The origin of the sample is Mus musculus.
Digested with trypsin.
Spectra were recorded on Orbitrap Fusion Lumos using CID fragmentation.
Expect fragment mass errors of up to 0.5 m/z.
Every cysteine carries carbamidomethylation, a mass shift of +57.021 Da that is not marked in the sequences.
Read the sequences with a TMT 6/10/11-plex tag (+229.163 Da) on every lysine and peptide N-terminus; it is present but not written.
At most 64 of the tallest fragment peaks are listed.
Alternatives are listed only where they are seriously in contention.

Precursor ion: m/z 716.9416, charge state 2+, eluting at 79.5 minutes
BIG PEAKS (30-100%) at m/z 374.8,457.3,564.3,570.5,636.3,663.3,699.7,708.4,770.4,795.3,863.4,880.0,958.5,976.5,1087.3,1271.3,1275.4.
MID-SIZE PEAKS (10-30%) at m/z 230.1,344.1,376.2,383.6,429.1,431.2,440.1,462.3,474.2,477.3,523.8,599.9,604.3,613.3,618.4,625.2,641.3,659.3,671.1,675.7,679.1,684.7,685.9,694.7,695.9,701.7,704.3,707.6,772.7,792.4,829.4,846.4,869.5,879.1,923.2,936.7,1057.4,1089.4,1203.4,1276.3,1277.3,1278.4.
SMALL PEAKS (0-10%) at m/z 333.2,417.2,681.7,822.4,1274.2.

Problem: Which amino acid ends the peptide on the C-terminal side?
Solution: Lysine (K).

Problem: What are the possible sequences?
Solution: NLIAEVSTK
Estimated probability: 99%

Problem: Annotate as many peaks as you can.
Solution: 344.1 b1; 376.2 y1; 457.3 b2; 477.3 y2; 564.3 y3; 570.5 b3; 613.3 a4; 641.3 b4; 663.3 y4; 770.4 b5; 792.4 y5; 846.4 y6-NH3; 863.4 y6; 869.5 b6; 976.5 y7

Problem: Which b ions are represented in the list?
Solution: b1, b2, b3, b4, b5 and b6.

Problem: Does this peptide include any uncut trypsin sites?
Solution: None present.